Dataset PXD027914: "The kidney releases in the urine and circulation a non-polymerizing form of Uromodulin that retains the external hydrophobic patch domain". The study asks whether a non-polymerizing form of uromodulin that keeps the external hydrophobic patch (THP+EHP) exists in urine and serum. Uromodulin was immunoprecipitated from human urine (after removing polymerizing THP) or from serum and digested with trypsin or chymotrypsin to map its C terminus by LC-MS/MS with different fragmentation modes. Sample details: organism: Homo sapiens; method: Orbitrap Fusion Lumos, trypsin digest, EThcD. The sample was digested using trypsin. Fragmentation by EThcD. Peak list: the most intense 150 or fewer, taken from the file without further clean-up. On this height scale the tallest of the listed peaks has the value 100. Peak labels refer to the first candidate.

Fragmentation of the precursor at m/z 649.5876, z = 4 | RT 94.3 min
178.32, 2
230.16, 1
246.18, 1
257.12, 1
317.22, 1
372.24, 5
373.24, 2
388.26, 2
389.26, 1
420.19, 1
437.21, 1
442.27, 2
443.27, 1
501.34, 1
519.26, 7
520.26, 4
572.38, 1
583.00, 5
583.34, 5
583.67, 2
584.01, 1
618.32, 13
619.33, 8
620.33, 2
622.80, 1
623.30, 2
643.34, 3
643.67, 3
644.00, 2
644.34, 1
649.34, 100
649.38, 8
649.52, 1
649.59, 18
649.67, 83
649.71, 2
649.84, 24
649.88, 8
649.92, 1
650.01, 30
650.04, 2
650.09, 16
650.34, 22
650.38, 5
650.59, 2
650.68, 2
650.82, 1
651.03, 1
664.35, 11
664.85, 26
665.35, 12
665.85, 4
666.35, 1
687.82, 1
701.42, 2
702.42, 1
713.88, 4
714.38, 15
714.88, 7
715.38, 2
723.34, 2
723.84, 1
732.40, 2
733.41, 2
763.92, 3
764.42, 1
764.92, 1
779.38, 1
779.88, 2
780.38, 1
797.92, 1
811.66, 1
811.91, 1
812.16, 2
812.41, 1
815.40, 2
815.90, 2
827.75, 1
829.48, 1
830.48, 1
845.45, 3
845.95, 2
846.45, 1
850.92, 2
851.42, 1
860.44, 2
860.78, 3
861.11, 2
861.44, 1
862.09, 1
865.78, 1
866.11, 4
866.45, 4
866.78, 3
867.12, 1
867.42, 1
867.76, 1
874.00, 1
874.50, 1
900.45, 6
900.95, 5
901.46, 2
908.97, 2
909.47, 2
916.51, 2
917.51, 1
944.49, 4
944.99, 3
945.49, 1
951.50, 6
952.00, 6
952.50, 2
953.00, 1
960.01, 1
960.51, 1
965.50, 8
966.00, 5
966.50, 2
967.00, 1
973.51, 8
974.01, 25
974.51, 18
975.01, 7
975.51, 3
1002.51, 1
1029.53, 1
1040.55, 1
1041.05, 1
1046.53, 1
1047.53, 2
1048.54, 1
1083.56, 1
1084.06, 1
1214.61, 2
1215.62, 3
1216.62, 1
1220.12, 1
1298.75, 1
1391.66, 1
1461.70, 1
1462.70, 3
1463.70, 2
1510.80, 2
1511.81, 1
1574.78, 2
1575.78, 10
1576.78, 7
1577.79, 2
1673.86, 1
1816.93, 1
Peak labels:
mz,ion
618.32,y17+++
649.59,parent++++
649.84,parent++++ isotope
797.92,z15++
865.78,parent+++
951.50,y9-H2O
952.50,y9-H2O isotope
1002.51,c9
1083.56,z20++
1084.06,z20++ isotope
Shortlist:
#1 VEGQSELIEAEVVKDHDSLTGLAR (fairly high, 90%)
Mods: none | Precursor error: +1.0 ppm | Share of listed intensity explained: 9% | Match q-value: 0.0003 | Residues whose order the peaks leave open: V1-Q4, S5-L7, I8-E9, A10-R24
Looks chimeric with: AGQYVVPNAESGAEALAAVK (3+, m/z 649.01): y2 246.18, b3 257.12, y3 317.22, y4 388.26, b4 420.19, y5 501.34, b5 519.26, y6 572.38, y7 701.42, y9 829.48, b9 900.45, y10 916.51